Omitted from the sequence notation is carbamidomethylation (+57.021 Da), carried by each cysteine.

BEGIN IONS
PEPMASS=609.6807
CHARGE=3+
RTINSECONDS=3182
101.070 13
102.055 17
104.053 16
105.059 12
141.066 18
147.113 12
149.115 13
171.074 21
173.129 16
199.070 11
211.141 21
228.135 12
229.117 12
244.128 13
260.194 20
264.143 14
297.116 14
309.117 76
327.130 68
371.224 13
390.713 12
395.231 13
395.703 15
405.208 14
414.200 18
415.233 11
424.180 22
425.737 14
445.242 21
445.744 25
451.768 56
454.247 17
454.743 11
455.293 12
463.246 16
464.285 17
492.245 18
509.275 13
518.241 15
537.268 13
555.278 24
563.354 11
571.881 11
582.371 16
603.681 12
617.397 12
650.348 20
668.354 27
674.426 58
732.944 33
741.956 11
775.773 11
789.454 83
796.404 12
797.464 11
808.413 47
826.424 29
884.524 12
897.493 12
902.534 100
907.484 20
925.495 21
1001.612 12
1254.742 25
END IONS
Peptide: ESQPLLGTVIDGMLLLK
Match confidence: confident
Close rivals: none
Modifications: none
Calculated mass: 1826.0223 Da
Explained intensity: 61%
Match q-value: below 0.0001
Species: Homo sapiens
Measured neutral mass: 1826.020 Da
Fragment annotation: 902.534 [y8], 789.454 [y7], 327.130 [b3-H2O], 674.426 [y6], 451.768 [y8++], 808.413 [b8-H2O], 732.944 [y14-H2O++], 826.424 [b8], 668.354 [b6], 1254.742 [y12-H2O], 555.278 [b5], 424.180 [b4-H2O], 925.495 [b9], 211.141 [internal PL], 907.484 [b9-H2O], 650.348 [b6-H2O], 260.194 [y2], 102.055 [a1], 104.053 [imm(M)], 395.231 [y7++], 537.268 [b5-H2O], 101.070 [imm(Q)], 147.113 [y1], 229.117 [internal ID], 884.524 [y8-H2O], 1001.612 [y9], 617.397 [y5], 603.681 [precursor-H2O+++], 199.070 [b2-H2O], 741.956 [y14++], 797.464 [y15-NH3++]

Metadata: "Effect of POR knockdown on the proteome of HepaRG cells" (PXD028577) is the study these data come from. The sample under study is from Homo sapiens. Recorded for this sample: strain: HepaRG; material: differentiated HepaRG cells. The peptides result from digestion with trypsin. Instrument: 6550 iFunnel Q-TOF LC/MS.